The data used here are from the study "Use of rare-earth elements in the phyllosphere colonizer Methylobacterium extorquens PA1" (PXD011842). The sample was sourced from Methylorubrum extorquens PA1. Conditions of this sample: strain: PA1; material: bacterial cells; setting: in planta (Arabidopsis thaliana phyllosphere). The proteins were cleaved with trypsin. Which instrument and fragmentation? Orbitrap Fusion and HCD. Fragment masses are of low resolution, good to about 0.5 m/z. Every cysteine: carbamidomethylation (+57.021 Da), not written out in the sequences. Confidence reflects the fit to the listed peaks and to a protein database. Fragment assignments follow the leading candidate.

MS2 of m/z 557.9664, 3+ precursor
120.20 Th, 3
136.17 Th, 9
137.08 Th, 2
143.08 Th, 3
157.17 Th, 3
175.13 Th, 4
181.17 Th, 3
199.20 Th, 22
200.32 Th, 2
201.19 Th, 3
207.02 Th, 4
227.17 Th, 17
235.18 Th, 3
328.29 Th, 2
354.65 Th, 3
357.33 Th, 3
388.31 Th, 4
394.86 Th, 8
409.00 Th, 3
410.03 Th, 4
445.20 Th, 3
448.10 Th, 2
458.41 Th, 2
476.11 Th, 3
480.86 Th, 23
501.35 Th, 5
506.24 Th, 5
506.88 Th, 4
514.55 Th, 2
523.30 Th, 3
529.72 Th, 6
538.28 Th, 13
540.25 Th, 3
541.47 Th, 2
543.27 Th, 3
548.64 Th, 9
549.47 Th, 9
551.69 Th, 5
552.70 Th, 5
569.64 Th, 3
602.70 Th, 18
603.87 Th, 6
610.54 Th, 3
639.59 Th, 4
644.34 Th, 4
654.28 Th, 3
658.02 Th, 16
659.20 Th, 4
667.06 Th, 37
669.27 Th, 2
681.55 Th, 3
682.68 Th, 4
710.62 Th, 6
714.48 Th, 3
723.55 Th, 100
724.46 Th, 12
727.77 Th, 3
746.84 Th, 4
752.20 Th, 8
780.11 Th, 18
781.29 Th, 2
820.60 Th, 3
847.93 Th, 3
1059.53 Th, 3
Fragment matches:
ion	m/z
y1+ +R	175.13
y4+ +AAA	388.31
y5+ +I	501.35
y7++ +RM	394.86
y9++ +GD	480.86
y10++ +D	538.28
y11++ +E	602.70
y12++ +Q	667.06
y13++ +L	723.55
y14++ +L	780.11
b2+ +LL	227.17
y12-H2O++	658.02
a2+	199.20
Rank 1: LLLQEDGDRMIAAAR, 0.99
Mods: none; Calculated mass: 1670.8774 Da; Explained intensity: 59%; Bonds covered: 10 of 14; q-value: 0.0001; Observed mass: 1670.877 Da; Order not fixed by the main ion series: G7-D8, R9-M10